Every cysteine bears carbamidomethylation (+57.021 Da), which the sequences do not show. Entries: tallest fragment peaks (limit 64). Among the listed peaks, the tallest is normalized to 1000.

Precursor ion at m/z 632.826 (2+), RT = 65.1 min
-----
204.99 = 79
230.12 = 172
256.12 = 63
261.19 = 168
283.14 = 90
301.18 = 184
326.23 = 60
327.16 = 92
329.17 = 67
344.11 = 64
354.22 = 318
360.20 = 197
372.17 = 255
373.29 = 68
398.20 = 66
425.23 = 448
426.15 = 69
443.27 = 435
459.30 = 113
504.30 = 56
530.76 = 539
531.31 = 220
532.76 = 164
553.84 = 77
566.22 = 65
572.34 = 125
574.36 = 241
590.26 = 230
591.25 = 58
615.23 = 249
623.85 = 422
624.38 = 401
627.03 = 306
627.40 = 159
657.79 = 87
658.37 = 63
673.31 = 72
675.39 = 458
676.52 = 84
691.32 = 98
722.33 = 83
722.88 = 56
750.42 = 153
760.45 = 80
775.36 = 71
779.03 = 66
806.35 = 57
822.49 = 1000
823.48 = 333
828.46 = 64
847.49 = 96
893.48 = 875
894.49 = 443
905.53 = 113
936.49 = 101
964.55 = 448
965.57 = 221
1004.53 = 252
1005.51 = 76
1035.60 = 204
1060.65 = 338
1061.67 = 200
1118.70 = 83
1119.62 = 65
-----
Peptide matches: {"TGAAAAFTDVVNK": "99%"}
Mods: none
Molecular formula: C55H89N15O19
Theoretical neutral mass: 1263.6459 Da
Intensity explained: 69%
Backbone bonds with an ion: 11 of 12
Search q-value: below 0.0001
Source protein: Fimbrin (AB1Y20_004767, A0AB34IXE3)
Protein positions: 253-265
Taxon: Prymnesium parvum
Precursor neutral mass: 1263.637 Da
Peaks accounted for:
261.19  y2
360.20  y3
459.30  y4
574.36  y5
675.39  y6
822.49  y7
893.48  y8
964.55  y9
1035.60  y10
553.84  y11 2+
230.12  b3
301.18  b4
372.17  b5
443.27  b6
590.26  b7
691.32  b8
806.35  b9
905.53  b10
1004.53  b11
1118.70  b12
658.37  y6-NH3
329.17  y6-H2O 2+
283.14  b4-H2O
354.22  b5-H2O
425.23  b6-H2O
572.34  b7-H2O
673.31  b8-H2O
344.11  a5
623.85  precursor-H2O 2+
373.29  b5 isotope
426.15  b6-H2O isotope
591.25  b7 isotope
676.52  y6 isotope
823.48  y7 isotope
894.49  y8 isotope
965.57  y9 isotope
1005.51  b11 isotope
1119.62  b12 isotope

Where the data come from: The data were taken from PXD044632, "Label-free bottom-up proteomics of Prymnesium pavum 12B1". The origin of the sample is Prymnesium parvum. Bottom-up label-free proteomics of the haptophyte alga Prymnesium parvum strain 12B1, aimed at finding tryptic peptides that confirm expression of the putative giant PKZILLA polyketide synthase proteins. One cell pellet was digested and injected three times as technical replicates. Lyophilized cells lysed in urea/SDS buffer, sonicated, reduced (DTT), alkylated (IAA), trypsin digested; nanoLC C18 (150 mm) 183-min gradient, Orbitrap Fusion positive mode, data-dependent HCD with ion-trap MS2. The sample: strain: 12B1; material: lyophilized cell pellet; extract: tryptic peptides (urea/SDS lysate). Digestion protease: trypsin. MS2 spectra: CID, acquired on Orbitrap Fusion. Expect fragment mass errors of up to 0.5 m/z.